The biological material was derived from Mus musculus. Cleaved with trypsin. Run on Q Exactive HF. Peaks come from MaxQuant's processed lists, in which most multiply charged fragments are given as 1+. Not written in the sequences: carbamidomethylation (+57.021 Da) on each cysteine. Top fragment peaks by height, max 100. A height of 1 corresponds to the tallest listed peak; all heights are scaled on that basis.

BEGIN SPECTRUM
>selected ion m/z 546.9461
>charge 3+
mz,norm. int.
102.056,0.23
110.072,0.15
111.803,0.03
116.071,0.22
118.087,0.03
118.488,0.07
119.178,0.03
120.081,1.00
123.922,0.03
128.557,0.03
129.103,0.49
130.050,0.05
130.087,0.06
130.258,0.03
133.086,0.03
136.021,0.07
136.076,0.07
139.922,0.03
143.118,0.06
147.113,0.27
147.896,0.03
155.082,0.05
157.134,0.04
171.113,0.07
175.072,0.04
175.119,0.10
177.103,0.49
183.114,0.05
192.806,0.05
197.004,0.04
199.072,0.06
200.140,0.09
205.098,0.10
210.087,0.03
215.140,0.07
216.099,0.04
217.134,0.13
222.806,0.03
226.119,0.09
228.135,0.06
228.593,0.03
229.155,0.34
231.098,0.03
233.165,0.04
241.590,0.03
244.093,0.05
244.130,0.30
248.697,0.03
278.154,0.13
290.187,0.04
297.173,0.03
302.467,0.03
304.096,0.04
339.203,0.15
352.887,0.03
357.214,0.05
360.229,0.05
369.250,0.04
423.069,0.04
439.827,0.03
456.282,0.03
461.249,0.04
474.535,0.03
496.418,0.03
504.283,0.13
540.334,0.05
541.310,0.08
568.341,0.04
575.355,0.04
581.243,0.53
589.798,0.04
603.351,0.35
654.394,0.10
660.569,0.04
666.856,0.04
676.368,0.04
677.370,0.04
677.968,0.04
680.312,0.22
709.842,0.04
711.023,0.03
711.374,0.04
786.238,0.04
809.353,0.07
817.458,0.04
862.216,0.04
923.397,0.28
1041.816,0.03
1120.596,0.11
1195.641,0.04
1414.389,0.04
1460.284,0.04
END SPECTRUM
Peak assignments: y1 +K = 147.113 | y2 +M = 278.154 | y4 +CE(me) = 581.243 | y5 +V = 680.312 | y6 +E = 809.353 | y7 +N = 923.397 | b2 +DK = 244.130 | b3 +L = 357.214 | b4 +F = 504.283 | b5 +V = 603.351 | y1-18 = 129.103 | y1-17 = 130.087 | b2-18 = 226.119 | b3-18 = 339.203 | a5 = 575.355 | int IN-28 = 200.140 | int NE-28 = 216.099 | int IN = 228.135 | int NE = 244.093 | int CE(me) = 304.096 | int LFV = 360.229 | Imm-E = 102.056 | Imm-F = 120.081
Likeliest peptide: DKLFVINEVCE(me)MK
Estimated confidence: strong, 90%
Formula: C72H119N17O22S2
Calculated monoisotopic mass: 1637.8157 Da
Error: +0.5 ppm
Source protein: Ribosome biogenesis protein BRX1 homolog (Brix1, Q9DCA5)